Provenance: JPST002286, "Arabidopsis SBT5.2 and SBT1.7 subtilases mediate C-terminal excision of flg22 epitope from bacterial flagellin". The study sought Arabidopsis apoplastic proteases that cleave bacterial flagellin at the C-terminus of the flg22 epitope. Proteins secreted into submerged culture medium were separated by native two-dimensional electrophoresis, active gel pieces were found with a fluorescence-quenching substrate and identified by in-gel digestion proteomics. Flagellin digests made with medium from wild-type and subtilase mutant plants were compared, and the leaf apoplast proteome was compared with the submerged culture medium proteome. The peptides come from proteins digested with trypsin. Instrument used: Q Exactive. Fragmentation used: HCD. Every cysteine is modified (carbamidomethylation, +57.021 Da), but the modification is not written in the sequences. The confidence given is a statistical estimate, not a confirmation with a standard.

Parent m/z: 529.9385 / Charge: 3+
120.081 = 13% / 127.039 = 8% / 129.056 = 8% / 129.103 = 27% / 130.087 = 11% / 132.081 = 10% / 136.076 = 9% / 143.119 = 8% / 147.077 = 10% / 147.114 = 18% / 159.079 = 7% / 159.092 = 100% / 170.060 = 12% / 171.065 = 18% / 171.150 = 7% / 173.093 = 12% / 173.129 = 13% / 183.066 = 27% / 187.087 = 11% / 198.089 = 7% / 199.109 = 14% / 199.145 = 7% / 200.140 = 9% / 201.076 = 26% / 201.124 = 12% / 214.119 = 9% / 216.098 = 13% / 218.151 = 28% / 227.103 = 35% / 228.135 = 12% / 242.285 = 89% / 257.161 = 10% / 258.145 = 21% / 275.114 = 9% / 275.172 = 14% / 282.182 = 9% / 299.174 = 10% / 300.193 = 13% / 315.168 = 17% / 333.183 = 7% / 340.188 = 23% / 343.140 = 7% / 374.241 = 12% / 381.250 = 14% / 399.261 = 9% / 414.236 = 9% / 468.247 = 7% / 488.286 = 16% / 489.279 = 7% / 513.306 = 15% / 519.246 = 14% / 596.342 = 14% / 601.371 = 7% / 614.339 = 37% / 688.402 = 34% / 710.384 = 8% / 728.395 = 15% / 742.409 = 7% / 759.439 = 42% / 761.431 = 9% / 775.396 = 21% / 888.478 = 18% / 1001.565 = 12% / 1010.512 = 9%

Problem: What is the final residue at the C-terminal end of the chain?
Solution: K, lysine.

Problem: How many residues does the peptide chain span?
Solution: 15 amino acid residues.

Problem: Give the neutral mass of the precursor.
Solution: The calculation (m/z − 1.00728) × 3 returns 1586.794 Da.

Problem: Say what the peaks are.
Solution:
147.114: y1 +K
218.151: y2 +A
333.183: y3 +D
519.246: y5 +GE
775.396: y8 +GAK
888.478: y9 +L
1001.565: y10 +L
614.339: y12^2+ +PE
129.103: y1-H2O
130.087: y1-NH3
200.140: y2-H2O
201.124: y2-NH3
315.168: y3-H2O
343.140: b3-H2O
147.077: a2
257.161: int GAK
340.188: int PEL
159.092: Imm-W

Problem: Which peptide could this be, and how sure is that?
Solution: SSWPELLGAKGEDAK - very high

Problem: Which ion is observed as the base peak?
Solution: m/z 159.092 is labelled Imm-W, which refers to the immonium ion of tryptophan.